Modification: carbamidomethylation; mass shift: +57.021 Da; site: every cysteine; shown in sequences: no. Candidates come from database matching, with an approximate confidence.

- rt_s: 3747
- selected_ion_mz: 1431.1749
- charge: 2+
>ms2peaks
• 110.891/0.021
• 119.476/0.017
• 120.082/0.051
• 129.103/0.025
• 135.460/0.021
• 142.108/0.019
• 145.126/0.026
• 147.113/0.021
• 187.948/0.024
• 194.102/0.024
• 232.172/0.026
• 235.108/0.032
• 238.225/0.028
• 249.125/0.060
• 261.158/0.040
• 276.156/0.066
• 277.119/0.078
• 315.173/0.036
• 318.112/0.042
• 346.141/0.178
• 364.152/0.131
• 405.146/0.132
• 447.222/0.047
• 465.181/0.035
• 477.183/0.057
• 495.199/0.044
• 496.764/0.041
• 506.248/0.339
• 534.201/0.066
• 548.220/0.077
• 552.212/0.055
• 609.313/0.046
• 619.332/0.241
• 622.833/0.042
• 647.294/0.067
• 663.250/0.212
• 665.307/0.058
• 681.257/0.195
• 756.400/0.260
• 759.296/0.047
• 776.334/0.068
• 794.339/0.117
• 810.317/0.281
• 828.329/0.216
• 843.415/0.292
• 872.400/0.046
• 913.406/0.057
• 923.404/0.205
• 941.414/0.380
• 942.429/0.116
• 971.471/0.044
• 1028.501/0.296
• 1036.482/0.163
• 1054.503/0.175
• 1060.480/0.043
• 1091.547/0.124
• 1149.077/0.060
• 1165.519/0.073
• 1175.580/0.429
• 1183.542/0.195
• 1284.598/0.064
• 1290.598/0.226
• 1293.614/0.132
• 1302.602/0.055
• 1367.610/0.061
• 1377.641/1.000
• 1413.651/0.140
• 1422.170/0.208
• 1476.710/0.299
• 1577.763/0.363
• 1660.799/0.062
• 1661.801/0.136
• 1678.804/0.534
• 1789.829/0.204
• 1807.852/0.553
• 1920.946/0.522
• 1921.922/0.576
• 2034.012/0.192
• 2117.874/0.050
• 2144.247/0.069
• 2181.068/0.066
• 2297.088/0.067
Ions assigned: [(147.113, "y1+"), (276.156, "y2+"), (506.248, "y4+"), (619.332, "y5+"), (756.400, "y6+"), (843.415, "y7+"), (971.471, "y8+"), (1028.501, "y9+"), (1175.580, "y10+"), (1290.598, "y11+"), (1377.641, "y12+"), (1476.710, "y13+"), (1577.763, "y14+"), (1678.804, "y15+"), (1807.852, "y16+"), (1920.946, "y17+"), (2034.012, "y18+"), (2181.068, "y19+"), (277.119, "b2+"), (364.152, "b3+"), (495.199, "b4+"), (681.257, "b6+"), (828.329, "b7+"), (941.414, "b8+"), (1054.503, "b9+"), (1183.542, "b10+"), (1284.598, "b11+"), (1293.614, "b23++"), (129.103, "y1-H2O+"), (1660.799, "y15-H2O+"), (1661.801, "y15-NH3+"), (1789.829, "y16-H2O+"), (346.141, "b3-H2O+"), (477.183, "b4-H2O+"), (548.220, "b5-H2O+"), (663.250, "b6-H2O+"), (810.317, "b7-H2O+"), (923.404, "b8-H2O+"), (1036.482, "b9-H2O+"), (1165.519, "b10-H2O+"), (1367.610, "b12-H2O+"), (249.125, "a2+"), (1422.170, "p-H2O++"), (235.108, "FS internal"), (318.112, "MAD internal"), (405.146, "SMAD internal"), (465.181, "MADF internal"), (120.082, "Imm-F")]
Matches:
- EFSMADFLLETTVSDFGQSHLTEEK [confident]
Modifications: none
Chemical formula: C126H189N29O45S
Error: +8.4 ppm
Explained intensity: 80%
Bond coverage: 21 of 24
Organism: Homo sapiens
Observed mass: 2860.335 Da

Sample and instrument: The sample analysed here came from Homo sapiens. Proteins were cut into peptides with trypsin. Fragmentation by HCD.